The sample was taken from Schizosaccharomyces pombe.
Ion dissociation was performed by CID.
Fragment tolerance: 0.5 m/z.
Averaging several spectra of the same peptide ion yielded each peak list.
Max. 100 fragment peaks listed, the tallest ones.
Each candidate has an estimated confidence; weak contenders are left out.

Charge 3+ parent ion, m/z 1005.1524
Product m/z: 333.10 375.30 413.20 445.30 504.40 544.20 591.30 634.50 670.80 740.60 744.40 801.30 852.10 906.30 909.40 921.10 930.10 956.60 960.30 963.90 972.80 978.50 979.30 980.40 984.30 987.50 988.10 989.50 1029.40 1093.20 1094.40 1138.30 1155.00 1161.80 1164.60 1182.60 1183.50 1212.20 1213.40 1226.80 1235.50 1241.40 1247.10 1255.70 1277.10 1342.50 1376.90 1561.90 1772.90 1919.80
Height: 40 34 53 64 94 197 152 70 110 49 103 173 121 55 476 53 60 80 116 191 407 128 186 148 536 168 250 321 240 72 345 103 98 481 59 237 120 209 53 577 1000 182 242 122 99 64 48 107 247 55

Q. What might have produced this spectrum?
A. SEIDVPVSEILDDNFVFNAGNFSELSR
Posterior probability: 0.99

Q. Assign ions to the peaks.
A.
y3	375.30
b4	445.30
y4	504.40
b5	544.20
y5	591.30
y12^2	670.80
y13^2	744.40
y14^2	801.30
y8	909.40
b9	956.60
b17^2	960.30
y17-H2O^2	963.90
y17^2	972.80
y9	980.40
y18^2	1029.40
y10	1094.40
b21^2	1138.30
b11-H2O	1164.60
b11	1182.60
b11 13C	1183.50
b22^2	1212.20
y22-H2O^2	1226.80
y22^2	1235.50
y11	1241.40
b23^2	1255.70
y24^2	1342.50
b25^2	1376.90
b16	1772.90
b17	1919.80

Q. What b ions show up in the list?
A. b4, b5, b9, b11, b16, b17, b21, b22, b23 and b25.

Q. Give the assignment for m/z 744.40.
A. The ion at m/z 744.40 is y13^2, corresponding to the last 13 residues (FVFNAGNFSELSR), charge 2+.

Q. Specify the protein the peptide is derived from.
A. Sporulation-specific protein 15 (spo15, Q10411), residues 1258 to 1284.

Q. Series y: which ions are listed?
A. y3, y4, y5, y8, y9, y10, y11, y12, y13, y14, y17, y18, y22 and y24.